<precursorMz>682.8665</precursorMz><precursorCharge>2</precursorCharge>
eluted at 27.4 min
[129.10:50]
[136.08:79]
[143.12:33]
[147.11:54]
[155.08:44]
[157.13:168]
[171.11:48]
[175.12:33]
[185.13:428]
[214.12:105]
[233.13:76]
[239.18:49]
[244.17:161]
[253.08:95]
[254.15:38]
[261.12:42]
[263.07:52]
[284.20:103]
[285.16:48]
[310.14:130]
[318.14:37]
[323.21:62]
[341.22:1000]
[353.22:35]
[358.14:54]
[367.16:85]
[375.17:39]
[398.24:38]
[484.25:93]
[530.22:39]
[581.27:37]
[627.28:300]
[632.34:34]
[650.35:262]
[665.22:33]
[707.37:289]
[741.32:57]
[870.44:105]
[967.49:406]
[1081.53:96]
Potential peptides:
* LAVNPYGPPDPPK: 99%
Precursor mass error: +3.5 ppm
Share of listed intensity explained: 89%
Bond coverage: 9 of 12
Taxon: Homo sapiens
Residues the ladder does not order: L1-A2, P8-D10
Peaks accounted for:
y3 341.22
b2 185.13
y9 967.49
internal PYGPPD 627.28
y7 707.37
y6 650.35
a2 157.13
y2 244.17
internal PPD 310.14
y8 870.44
internal VN 214.12
b3 284.20
y10 1081.53
y9++ 484.25
internal GPPD 367.16
imm(Y) 136.08
internal PY-CO 233.13
y3-H2O 323.21
y1 147.11
y1-H2O 129.10
internal AVN 285.16
internal AV 171.11
internal GP 155.08
internal PY 261.12
internal NPY 375.17
b4 398.24
internal PYG 318.14
y6-H2O 632.34
internal AV-CO 143.12

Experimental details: Source species: Homo sapiens. Experimental condition: clinical group: histologically normal; time: adult; material: heart; extract: basic reversed-phase peptide fractionation; method: basic reversed-phase fractionation, LTQ Orbitrap Velos; fraction: 07. The fragmentation method was HCD.